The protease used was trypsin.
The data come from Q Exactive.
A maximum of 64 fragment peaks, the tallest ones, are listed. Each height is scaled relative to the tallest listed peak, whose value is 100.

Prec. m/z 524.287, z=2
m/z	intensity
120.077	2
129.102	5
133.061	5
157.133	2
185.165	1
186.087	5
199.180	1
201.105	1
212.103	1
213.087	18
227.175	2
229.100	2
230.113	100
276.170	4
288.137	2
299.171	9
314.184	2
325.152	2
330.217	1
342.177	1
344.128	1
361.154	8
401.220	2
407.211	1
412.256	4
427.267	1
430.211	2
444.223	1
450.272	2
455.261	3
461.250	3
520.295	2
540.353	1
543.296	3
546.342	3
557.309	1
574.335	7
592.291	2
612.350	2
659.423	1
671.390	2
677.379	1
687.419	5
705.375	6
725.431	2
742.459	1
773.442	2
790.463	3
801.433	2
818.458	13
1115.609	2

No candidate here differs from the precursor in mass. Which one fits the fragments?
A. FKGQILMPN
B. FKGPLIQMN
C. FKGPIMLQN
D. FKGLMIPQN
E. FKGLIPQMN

FKGQILMPN (A). Matched b and y ion counts: 8 for A, 2 for B, 2 for C, 2 for D and 2 for E.

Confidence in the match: almost certain
Fragment assignments: 133.061 (y1+); 186.087 (GQ internal); 199.180 (IL-CO internal); 201.105 (MP-CO internal); 212.103 (y2-H2O+); 213.087 (y2-NH3+); 227.175 (IL internal); 229.100 (MP internal); 230.113 (y2+); 276.170 (b2+); 299.171 (GQI internal); 314.184 (KGQ internal); 344.128 (y3-NH3+); 361.154 (y3+); 401.220 (b7-NH3++); 412.256 (GQIL internal); 427.267 (KGQI internal); 444.223 (b4-NH3+); 461.250 (b4+); 546.342 (a5+); 557.309 (b5-NH3+); 574.335 (b5+); 659.423 (a6+); 687.419 (b6+); 790.463 (a7+); 801.433 (b7-NH3+); 818.458 (b7+)